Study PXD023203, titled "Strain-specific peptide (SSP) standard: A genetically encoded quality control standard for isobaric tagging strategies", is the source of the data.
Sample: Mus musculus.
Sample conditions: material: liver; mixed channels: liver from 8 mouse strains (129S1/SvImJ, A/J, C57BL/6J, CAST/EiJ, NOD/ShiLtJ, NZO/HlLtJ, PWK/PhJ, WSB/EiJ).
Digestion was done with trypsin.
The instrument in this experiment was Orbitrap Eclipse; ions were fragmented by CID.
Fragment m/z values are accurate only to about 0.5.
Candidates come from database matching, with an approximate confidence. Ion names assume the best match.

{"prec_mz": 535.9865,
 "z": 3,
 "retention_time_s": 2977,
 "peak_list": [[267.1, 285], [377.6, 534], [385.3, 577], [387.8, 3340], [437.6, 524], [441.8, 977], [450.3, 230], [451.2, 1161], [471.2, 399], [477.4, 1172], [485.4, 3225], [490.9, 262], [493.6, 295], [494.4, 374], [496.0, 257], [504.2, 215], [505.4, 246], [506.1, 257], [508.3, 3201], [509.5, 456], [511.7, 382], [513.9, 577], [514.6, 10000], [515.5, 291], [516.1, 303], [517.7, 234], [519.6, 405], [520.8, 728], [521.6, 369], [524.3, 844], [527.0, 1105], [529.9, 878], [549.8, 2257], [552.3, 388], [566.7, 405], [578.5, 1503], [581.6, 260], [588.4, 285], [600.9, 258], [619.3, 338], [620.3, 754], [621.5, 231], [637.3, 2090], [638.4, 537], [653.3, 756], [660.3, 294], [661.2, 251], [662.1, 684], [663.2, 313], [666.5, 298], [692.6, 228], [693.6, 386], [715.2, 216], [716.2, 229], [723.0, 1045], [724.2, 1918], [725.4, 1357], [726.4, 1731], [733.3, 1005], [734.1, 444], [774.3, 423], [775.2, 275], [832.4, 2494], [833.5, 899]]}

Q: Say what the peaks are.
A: 387.8 y4^2; 485.4 b6^2; 508.3 y2; 832.4 b5; 637.3 y3; 578.5 b8^2; 451.2 y1; 733.3 b4; 833.5 b5 13C; 529.9 precursor-18^3; 638.4 y3 13C; 509.5 y2 13C; 734.1 b4 13C; 774.3 y4; 619.3 y3-18; 775.2 y4 13C

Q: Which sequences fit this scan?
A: [TMTpro]-VSEIVHEGK[TMTpro] (confidence 0.99)

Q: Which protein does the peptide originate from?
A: Fatty acid-binding protein, liver (Fabp1, P12710), residues 38 to 46.

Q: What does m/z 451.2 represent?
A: That peak, m/z 451.2, is y1: the last residue (K), charge 1+.

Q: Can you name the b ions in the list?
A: b4, b5, b6 and b8.

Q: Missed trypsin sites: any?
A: No, none.